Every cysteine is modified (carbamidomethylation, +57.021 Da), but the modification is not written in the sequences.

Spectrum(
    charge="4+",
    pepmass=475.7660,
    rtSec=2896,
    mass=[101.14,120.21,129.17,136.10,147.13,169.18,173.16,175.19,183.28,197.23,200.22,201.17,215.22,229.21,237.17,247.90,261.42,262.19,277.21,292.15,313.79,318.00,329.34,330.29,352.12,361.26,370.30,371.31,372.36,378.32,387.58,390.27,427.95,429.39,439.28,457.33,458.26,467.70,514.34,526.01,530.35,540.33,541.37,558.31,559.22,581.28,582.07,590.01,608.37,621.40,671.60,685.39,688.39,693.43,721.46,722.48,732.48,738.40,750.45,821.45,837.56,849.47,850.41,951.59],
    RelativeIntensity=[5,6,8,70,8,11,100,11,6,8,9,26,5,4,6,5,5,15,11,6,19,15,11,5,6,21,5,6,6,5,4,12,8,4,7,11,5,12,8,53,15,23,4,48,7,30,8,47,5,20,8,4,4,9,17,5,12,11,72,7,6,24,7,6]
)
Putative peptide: RVGGSTYQ(deam)VPVEVRPVR (leaning, 80%); RVGGSTYQVPVEVRPVR via the M+1 peak (doubtful, 5%)
Ions assigned (top candidate): 136.10 (imm Y), 175.19 (y1), 229.21 (b5++), 313.79 (y5++), 318.00 (y8+++), 361.26 (b7++), 370.30 (b4), 371.31 (y3), 378.32 (y6++), 427.95 (y7++), 439.28 (b5-H2O), 457.33 (b5), 526.01 (y9++), 530.35 (y14+++ or a6), 540.33 (b6-H2O), 558.31 (b6), 559.22 (b6 iso1), 590.01 (y10++), 608.37 (y5-H2O), 693.43 (a7), 721.46 (b7), 738.40 (y6-NH3), 837.56 (y7-NH3), 951.59 (y8)

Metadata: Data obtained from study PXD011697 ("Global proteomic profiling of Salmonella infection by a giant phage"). The sample comes from Salmonella phage SPN3US. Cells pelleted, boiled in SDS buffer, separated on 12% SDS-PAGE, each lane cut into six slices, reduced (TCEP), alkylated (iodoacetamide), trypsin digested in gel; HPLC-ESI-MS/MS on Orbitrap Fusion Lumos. Sample details: material: cells; medium: M9CA medium with glucose. Proteins were proteolysed with trypsin. Spectra from Orbitrap Fusion Lumos. Fragment m/z values are accurate only to about 0.5.